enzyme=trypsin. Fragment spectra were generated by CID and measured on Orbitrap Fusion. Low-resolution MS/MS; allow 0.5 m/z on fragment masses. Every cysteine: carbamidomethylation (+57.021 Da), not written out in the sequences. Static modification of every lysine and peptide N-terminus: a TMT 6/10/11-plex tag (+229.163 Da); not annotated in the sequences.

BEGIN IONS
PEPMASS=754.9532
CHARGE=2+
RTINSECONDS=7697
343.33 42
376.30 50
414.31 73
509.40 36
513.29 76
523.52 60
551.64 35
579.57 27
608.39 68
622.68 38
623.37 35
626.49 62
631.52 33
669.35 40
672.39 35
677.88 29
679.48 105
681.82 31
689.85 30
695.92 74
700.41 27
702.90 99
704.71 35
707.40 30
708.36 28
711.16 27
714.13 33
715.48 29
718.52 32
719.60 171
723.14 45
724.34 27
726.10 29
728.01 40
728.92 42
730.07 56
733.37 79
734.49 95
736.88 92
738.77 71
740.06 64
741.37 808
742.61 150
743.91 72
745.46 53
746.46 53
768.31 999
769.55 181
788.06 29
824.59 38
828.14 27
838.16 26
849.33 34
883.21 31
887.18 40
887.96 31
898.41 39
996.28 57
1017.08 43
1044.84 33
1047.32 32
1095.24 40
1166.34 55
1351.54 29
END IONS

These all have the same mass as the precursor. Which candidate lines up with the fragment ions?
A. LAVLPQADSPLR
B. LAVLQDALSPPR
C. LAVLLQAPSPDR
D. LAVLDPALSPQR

It's D: LAVLDPALSPQR. For the b and y ions, the match counts are 9 for A, 8 for B, 8 for C and 11 for D.

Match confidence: 0.99
Ions assigned: b1 = 343.33, b2 = 414.31, b3 = 513.29, b4-H2O = 608.39, b4 = 626.49, b5 = 741.37, y7 = 768.31